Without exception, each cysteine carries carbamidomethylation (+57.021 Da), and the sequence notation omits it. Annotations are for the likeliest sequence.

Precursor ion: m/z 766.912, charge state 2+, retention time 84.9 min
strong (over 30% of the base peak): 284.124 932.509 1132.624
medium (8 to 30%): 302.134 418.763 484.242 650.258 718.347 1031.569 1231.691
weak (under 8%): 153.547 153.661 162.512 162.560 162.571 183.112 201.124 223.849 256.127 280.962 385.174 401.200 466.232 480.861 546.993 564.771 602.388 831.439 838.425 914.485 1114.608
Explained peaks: y6 = 602.388, y9 = 932.509, y10 = 1031.569, y11 = 1132.624, y12 = 1231.691, b3 = 302.134, b4 = 401.200, y9-H2O = 914.485, y11-H2O = 1114.608, b3-H2O = 284.124, b5-H2O = 484.242, int. VT-H2O = 183.112, int. VT = 201.124
Interpretation: DSVVTVTNDGATILK
Posterior probability: 90%
Chemical formula: C65H113N17O25 | Share of listed intensity explained: 73% | Precursor neutral mass: 1531.809 Da

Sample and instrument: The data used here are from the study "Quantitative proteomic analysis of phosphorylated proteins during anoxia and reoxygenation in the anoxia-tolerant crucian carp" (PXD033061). Sample from Carassius carassius. The sample: material: brain; extract: phosphopeptides (TiO2 enrichment). The peptides result from digestion with trypsin. Analysis was carried out on Q Exactive.